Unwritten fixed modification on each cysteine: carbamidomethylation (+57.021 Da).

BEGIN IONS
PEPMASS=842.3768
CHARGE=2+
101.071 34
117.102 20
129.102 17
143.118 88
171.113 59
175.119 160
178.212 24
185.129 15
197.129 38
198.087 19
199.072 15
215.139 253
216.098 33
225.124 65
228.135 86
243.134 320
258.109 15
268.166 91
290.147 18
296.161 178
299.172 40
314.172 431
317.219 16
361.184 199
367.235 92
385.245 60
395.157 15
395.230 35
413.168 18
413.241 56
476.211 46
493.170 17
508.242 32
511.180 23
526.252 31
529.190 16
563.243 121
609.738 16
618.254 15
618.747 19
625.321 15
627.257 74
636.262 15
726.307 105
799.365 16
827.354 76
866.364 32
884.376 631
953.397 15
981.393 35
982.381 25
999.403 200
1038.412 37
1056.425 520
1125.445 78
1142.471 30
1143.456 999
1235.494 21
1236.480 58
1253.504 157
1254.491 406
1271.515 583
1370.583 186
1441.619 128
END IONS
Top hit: ELAVQSGN(deam)GTYSDADR
Estimated probability: 99%
Molecular formula: C68H106N20O30; Monoisotopic mass: 1682.7384 Da; Backbone bonds with an ion: 14 of 15
Assignments: 175.119 -> y1; 290.147 -> y2; 361.184 -> y3; 476.211 -> y4; 563.243 -> y5; 726.307 -> y6; 827.354 -> y7; 884.376 -> y8; 999.403 -> y9; 1056.425 -> y10; 1143.456 -> y11; 1271.515 -> y12; 636.262 -> y12 2+; 1370.583 -> y13; 1441.619 -> y14; 243.134 -> b2; 314.172 -> b3; 413.241 -> b4; 866.364 -> y8-H2O; 981.393 -> y9-H2O; 982.381 -> y9-NH3; 1038.412 -> y10-H2O; 1125.445 -> y11-H2O; 1253.504 -> y12-H2O; 1254.491 -> y12-NH3; 627.257 -> y12-H2O 2+; 225.124 -> b2-H2O; 296.161 -> b3-H2O; 395.230 -> b4-H2O; 215.139 -> a2; 385.245 -> a4; 143.118 -> internal AV-CO; 171.113 -> internal AV; 185.129 -> internal LA; 198.087 -> internal QS-H2O; 216.098 -> internal QS; 228.135 -> internal VQ; 299.172 -> internal AVQ; 101.071 -> imm. Q

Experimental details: The sample is from Borreliella burgdorferi. Sample conditions: run type: fraction series; strain: B31-5A4; extract: total proteome, high pH reversed-phase fractionation; fraction: fraction 5.